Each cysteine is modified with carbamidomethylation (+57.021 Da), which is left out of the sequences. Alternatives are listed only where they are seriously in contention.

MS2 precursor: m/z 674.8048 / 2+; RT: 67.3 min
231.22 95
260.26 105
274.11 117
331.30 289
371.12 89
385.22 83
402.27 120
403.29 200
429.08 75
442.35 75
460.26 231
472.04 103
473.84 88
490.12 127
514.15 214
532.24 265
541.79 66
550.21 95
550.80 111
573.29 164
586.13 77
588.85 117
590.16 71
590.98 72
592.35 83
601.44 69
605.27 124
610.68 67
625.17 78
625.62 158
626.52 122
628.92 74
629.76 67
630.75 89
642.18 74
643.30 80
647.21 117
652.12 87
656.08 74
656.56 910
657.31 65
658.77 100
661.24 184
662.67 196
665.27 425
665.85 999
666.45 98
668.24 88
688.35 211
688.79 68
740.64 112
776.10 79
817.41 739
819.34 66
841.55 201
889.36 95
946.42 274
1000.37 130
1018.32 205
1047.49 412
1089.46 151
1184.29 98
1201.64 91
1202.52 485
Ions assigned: 665.85 (prec-H2O++) | 817.41 (y7) | 1202.52 (b11) | 1047.49 (y9) | 331.30 (y3) | 946.42 (y8) | 532.24 (b5) | 460.26 (y4) | 514.15 (b5-H2O) | 688.35 (y6) | 1018.32 (b9) | 661.24 (b6) | 573.29 (y5) | 1089.46 (b10) | 1000.37 (b9-H2O) | 274.11 (a3) | 588.85 (y10++) | 260.26 (y2) | 889.36 (b8) | 473.84 (y8++) | 643.30 (b6-H2O) | 776.10 (b7) | 442.35 (y4-H2O)
ID: GDETEEDLEALK
Certainty: 0.99
Competing matches: none found
Modified residues: none | Formula: C55H89N13O26 | Error: -6.8 ppm | Share of listed intensity explained: 52% | Observed mass: 1347.595 Da

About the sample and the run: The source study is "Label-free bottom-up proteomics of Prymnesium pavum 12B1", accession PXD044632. Sample: Prymnesium parvum. The sample: strain: 12B1; material: lyophilized cell pellet; extract: tryptic peptides (urea/SDS lysate). Digest: trypsin. Instrument: Orbitrap Fusion (fragmentation by CID). Fragment m/z values are accurate only to about 0.5.